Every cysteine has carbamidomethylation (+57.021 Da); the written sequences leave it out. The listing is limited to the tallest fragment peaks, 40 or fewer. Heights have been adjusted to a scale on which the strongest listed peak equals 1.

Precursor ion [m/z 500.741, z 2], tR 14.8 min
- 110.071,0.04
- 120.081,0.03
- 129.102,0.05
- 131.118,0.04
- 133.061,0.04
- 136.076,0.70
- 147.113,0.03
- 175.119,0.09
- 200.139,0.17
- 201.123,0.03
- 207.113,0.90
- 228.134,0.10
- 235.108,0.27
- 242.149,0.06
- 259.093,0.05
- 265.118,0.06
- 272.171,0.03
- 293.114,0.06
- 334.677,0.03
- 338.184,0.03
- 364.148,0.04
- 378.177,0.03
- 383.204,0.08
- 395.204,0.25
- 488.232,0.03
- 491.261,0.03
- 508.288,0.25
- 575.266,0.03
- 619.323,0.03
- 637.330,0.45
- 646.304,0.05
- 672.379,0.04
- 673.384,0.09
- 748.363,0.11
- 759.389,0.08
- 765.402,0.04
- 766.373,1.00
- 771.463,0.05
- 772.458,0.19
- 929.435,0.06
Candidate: AYEELGYR
Conf.: 0.99
Runners-up: -
Modifications: none
Calculated mass: 999.4662 Da
Share of listed intensity explained: 77%
Bond coverage: 7 of 7
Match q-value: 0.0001
What each peak is: Y immonium (136.076), y1 (175.119), a2 (207.113), b2 (235.108), internal EE (259.093), internal YE-CO (265.118), internal YE (293.114), y2 (338.184), b3 (364.148), y3-NH3 (378.177), y3 (395.204), y4-NH3 (491.261), y4 (508.288), y5-H2O (619.323), y5 (637.330), y6-H2O (748.363), y6 (766.373), y7 (929.435)

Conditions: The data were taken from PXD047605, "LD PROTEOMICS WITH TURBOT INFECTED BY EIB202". Species: Scophthalmus maximus. Sample details: material: liver lipid droplets; time: 48 hours post-injection; treatment: PBS injection (control). The sample was digested using trypsin. Instrument: Q Exactive HF; fragmentation: HCD.